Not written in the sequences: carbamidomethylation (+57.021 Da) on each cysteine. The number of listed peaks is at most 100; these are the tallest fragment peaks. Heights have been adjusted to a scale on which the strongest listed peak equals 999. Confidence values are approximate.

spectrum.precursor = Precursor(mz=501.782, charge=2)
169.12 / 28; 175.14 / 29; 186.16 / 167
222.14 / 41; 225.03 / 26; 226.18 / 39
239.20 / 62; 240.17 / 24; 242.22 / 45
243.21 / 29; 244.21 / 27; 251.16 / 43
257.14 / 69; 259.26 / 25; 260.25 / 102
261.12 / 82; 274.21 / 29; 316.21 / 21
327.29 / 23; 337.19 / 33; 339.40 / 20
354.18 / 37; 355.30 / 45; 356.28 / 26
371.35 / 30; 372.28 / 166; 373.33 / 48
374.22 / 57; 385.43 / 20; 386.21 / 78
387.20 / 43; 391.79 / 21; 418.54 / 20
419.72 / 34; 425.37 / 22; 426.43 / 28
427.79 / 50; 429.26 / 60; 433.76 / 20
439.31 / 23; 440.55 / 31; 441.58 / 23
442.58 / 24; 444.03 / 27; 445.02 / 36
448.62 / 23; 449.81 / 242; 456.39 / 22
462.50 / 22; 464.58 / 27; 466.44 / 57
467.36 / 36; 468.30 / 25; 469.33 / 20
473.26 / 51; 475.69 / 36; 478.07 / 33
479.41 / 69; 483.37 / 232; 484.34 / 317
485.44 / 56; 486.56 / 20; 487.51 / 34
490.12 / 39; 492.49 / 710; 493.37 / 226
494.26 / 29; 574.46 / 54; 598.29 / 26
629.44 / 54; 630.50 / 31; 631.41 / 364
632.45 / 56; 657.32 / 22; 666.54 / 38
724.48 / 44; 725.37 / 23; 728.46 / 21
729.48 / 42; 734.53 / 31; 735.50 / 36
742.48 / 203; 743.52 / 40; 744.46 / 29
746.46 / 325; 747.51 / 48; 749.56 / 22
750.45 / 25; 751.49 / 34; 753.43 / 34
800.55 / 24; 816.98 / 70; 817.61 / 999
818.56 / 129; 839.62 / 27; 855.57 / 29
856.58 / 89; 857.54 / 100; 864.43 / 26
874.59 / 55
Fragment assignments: 374.22 y3, 487.51 y4, 574.46 y5, 631.41 y6, 746.46 y7, 817.61 y8, 186.16 b2, 257.14 b3, 372.28 b4, 429.26 b5, 629.44 b7, 742.48 b8, 856.58 b9, 728.46 y7-H2O, 169.12 b2-NH3, 239.20 b3-H2O, 354.18 b4-H2O, 355.30 b4-NH3, 724.48 b8-H2O, 492.49 parent-H2O²⁺, 373.33 b4 13C, 632.45 y6 13C, 743.52 b8 13C, 747.51 y7 13C, 818.56 y8 13C
Likeliest peptide: GKADGSLINK
Chance of being right: 99%
Share of listed intensity explained: 53%
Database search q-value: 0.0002
Species: Bacillus subtilis
Observed mass: 1001.549 Da
Order not fixed by the main ion series: G1-K2

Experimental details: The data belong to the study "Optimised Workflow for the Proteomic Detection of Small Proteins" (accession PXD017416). The sample under study is from Bacillus subtilis subsp. subtilis str. 168. The sample: strain: 168 trp+; material: cells; extract: trypsin digest; method: LTQ Orbitrap Elite, CID. The protease used was trypsin. Spectra were acquired by CID fragmentation. Fragments were measured at unit resolution, so match them within 0.5 m/z.